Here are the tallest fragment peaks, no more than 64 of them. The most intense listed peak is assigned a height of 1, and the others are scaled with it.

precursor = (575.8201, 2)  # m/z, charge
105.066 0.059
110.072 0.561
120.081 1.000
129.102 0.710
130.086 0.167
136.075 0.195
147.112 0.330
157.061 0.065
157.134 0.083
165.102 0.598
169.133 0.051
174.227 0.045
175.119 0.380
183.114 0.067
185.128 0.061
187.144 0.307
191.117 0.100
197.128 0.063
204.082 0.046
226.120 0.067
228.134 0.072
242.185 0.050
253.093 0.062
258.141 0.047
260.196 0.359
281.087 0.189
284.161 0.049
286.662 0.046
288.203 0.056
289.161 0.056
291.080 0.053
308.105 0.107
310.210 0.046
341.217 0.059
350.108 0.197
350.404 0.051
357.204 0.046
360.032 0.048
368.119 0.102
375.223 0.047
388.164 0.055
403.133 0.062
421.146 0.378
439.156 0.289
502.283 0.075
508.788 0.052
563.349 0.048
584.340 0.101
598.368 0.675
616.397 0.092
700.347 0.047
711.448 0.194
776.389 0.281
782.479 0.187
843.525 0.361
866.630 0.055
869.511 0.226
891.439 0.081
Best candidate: FC(cam)GGLIKDIK
Estimated confidence: near certain, 99%
Molecular formula: C52H87N13O14S | Calculated monoisotopic mass: 1149.6216 Da | Matched intensity: 36% | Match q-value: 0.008
Fragment ions:
120.081,Imm-F
129.102,y1-H2O
130.086,y1-NH3
147.112,y1
228.134,int(GGL)
242.185,y2-H2O
260.196,y2
308.105,b2
341.217,int(GGLI)
375.223,y3
388.164,int(C(cam)GGL)
502.283,y9^2+
616.397,y5
843.525,y8
891.439,b8

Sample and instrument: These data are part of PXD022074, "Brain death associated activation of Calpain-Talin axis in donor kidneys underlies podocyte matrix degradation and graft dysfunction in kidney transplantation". The biological material was derived from Homo sapiens. Sample conditions: run type: fraction series; material: kidney cortex biopsy, pooled; fraction: gel slice 06. The enzyme used for digestion was trypsin. Spectra were acquired on Q Exactive HF.